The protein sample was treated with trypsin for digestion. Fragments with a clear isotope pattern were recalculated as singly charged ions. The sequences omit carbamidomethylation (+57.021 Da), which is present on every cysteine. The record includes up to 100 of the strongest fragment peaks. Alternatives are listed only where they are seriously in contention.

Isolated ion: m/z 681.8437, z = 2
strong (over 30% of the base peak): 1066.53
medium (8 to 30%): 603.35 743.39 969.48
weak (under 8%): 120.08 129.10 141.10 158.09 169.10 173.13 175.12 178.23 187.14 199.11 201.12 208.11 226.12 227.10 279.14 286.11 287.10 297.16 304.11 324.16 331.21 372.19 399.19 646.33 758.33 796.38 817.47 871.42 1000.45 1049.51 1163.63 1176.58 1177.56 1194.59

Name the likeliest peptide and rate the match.
* APQPPEPWEGVR (0.99)

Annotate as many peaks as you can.
y1 175.12
y3 331.21
y5 646.33
y6 743.39
y6²⁺ 372.19
y8 969.48
y9 1066.53
y10 1194.59
b2 169.10
b3 297.16
y1-NH3 158.09
y9-NH3 1049.51
y10-H2O 1176.58
y10-NH3 1177.56
b3-H2O 279.14
a2 141.10
int. PE-CO 199.11
int. PQ 226.12
int. PE 227.10
int. PPE 324.16